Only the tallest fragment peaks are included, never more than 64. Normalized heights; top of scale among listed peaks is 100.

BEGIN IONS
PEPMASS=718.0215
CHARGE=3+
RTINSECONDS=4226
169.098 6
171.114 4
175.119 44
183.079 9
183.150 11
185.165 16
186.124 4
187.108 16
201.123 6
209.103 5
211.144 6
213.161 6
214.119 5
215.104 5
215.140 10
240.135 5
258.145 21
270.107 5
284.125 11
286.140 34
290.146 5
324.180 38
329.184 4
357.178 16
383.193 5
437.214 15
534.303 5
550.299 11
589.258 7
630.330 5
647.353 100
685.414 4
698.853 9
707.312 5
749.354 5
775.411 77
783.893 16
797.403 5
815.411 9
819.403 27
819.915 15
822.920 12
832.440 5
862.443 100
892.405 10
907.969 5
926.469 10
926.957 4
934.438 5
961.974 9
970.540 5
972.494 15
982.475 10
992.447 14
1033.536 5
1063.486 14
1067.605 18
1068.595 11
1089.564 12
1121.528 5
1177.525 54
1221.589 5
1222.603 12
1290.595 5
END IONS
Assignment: DGLASPHANEAGGLSGAPLFDR
Confidence: 0.99
Modified residues: none
Error: +3.8 ppm
Protein: Dihydroorotate dehydrogenase (quinone) (Pden_2884, A1B624)
Residues: 246-267
Taxon: Paracoccus denitrificans
Measured neutral mass: 2151.043 Da
Stretches of unproven order: D1-L3, S5-A8, N9-E10, G16-A17
Fragment annotation:
y1	175.119
y2	290.146
y3	437.214
y4	550.299
y5	647.353
y5^2+	324.180
y7	775.411
y8	862.443
y11	1089.564
b3	286.140
b4	357.178
b8	749.354
b10	992.447
b11	1063.486
b13	1177.525
y5-17	630.330
a3	258.145
a4	329.184
internal AP	169.098
internal GL	171.114
internal PL-28	183.150
internal LS	201.123
internal HA	209.103
internal PL	211.144

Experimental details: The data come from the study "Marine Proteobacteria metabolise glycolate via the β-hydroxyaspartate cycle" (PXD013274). Origin (species): Paracoccus denitrificans PD1222. The proteins had been digested by trypsin. The measurements were made on Q Exactive.